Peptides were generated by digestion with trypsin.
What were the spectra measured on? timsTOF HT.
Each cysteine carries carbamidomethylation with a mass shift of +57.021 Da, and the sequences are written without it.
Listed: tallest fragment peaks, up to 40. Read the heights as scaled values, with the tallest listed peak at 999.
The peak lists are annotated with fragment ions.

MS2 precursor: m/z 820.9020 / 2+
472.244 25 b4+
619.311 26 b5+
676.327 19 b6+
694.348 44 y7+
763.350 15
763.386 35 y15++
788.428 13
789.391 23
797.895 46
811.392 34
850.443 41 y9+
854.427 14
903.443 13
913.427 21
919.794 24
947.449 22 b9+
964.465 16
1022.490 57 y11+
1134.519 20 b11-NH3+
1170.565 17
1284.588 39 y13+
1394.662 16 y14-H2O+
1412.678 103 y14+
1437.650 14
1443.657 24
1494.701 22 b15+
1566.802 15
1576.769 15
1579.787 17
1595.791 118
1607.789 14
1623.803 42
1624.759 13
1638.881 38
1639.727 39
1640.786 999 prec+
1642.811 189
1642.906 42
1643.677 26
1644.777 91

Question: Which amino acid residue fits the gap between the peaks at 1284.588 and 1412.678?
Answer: The step is 128.090; lysine (K) has residue mass 128.095 and matches it.

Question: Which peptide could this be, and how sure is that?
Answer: DLKDFGDGVGFGTNAK
Chance of being right: 99%
Next best: none found

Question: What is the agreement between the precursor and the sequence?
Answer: Referenced to the computed m/z of 820.8994, the error is +3.2 ppm.

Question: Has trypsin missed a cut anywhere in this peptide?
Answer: Missed cleavage count: 1; located after K3.

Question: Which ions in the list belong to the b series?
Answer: b4, b5, b6, b9 and b15.

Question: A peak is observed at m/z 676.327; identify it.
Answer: The annotation at m/z 676.327 is b6+, which stands for the first 6 residues (DLKDFG), charge 1+.